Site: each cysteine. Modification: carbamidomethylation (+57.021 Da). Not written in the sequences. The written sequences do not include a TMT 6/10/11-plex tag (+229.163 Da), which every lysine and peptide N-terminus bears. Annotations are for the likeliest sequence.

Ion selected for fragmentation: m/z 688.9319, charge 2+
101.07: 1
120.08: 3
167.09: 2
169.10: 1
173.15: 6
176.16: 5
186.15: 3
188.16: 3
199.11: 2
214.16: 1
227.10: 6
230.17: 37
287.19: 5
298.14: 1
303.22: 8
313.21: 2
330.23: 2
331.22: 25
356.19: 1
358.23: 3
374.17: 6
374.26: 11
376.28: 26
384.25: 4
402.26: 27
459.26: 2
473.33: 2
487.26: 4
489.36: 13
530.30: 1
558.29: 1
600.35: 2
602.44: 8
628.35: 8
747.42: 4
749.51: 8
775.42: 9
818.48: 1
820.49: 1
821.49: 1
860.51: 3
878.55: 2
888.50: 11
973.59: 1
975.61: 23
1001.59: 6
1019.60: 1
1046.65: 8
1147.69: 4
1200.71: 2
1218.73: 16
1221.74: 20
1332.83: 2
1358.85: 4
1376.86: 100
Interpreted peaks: [(376.28, "y1 +K"), (489.36, "y2 +I"), (602.44, "y3 +L"), (749.51, "y4 +F"), (878.55, "y5 +E"), (975.61, "y6 +P"), (1046.65, "y7 +A"), (331.22, "b1 +T"), (402.26, "b2 +A"), (628.35, "b4 +PE"), (775.42, "b5 +F"), (888.50, "b6 +L"), (1001.59, "b7 +I"), (384.25, "b2-H2O"), (303.22, "a1"), (374.26, "a2"), (600.35, "a4"), (747.42, "a5"), (860.51, "a6"), (973.59, "a7"), (1376.86, "p"), (169.10, "internal AP"), (199.11, "internal PE-CO"), (227.10, "internal PE"), (298.14, "internal APE"), (374.17, "internal PEF"), (487.26, "internal PEFL"), (120.08, "imm F"), (230.17, "whole tag")]
Best hit: TAPEFLIK [very strong, 99%]
Mods: only the fixed ones | Formula: C60[13C]8H111N11[15N]2O16 | Monoisotopic mass: 1375.8481 Da | Error: +0.8 ppm | Backbone bonds with an ion: 7 of 7 | Observed mass: 1375.849 Da | Order not fixed by the main ion series: none

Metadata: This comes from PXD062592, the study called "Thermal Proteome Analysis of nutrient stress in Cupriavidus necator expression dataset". organism=Cupriavidus necator H16. Experimental condition: strain: H16; material: cells. Proteins were cut into peptides with trypsin. What were the spectra measured on? Q Exactive. Multiply charged fragments may be listed at their singly charged m/z, since the data were charge-deconvoluted.